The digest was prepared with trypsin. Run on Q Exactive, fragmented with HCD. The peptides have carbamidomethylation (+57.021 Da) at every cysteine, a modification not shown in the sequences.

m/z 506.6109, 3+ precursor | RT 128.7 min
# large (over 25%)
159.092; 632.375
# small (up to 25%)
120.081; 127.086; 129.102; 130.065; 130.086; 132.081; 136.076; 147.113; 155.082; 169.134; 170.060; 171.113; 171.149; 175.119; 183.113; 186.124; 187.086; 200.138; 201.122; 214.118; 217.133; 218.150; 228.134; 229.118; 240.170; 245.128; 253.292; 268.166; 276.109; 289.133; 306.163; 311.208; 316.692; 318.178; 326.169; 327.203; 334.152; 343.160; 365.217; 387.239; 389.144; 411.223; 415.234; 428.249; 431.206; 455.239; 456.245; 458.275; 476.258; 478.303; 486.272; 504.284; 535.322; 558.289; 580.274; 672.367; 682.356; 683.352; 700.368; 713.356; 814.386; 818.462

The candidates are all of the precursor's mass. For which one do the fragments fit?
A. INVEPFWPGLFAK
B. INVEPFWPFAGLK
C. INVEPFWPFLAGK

Selected: A, INVEPFWPGLFAK. Matching b and y ions: 14 for A, 10 for B and 10 for C.

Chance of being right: 99%
Peak labels:
- imm F, 120.081
- internal PG-CO, 127.086
- y1-H2O, 129.102
- y1-NH3, 130.086
- y1, 147.113
- internal PG, 155.082
- imm W, 159.092
- internal GL, 171.113
- y3++, 183.113
- internal NV-CO, 186.124
- a2, 200.138
- y2-NH3, 201.122
- internal NV, 214.118
- internal PF-CO, 217.133
- y2, 218.150
- b2, 228.134
- internal VE, 229.118
- internal PF, 245.128
- y5++, 268.166
- y6++, 316.692
- internal VEP, 326.169
- b3, 327.203
- internal NVE, 343.160
- y3, 365.217
- internal PGLF, 415.234
- a4, 428.249
- internal PFW, 431.206
- b4, 456.245
- y4, 478.303
- internal PGLFA, 486.272
- y5, 535.322
- y6, 632.375
- a6, 672.367
- b6-H2O, 682.356
- b6, 700.368
- y7, 818.462